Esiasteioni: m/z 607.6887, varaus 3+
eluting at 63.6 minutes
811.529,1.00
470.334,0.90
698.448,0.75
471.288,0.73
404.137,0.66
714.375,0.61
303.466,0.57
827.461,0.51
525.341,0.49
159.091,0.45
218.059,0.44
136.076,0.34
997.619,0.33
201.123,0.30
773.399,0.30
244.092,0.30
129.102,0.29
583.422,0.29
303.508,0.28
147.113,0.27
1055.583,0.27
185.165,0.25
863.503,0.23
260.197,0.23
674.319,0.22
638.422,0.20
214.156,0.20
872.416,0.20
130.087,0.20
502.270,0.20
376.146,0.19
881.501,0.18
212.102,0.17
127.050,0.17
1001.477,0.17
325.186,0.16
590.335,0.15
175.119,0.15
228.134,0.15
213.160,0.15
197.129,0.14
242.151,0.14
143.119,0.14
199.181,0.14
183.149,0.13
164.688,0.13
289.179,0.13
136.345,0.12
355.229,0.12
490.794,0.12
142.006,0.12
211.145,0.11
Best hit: QILLGIQDLLNEPNIK
Certainty: 99%
Modified residues: none; Monoisotopic mass: 1820.0407 Da; Precursor mass error: +1.9 ppm; Share of listed intensity explained: 32%; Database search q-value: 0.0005; Precursor neutral mass: 1820.044 Da; Order not fixed by the main ion series: Q1-I2, L4-G5, N11-E12, P13-N14
What each peak is: 147.113: y1+, 260.197: y2+, 471.288: y4+, 714.375: y6+, 827.461: y7+, 1055.583: y9+, 242.151: b2+, 355.229: b3+, 525.341: b5+, 638.422: b6+, 881.501: b8+, 129.102: y1-H2O+, 130.087: y1-NH3+, 863.503: b8-H2O+, 214.156: a2+, 325.186: int. PNI

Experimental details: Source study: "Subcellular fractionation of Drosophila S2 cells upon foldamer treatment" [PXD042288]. The origin of the sample is Drosophila melanogaster. The sample: material: cultured cells; medium: Schneider's Drosophila medium; time: 48 h. Proteins were subjected to digestion with trypsin. Fragment spectra were generated by HCD and measured on Q Exactive HF.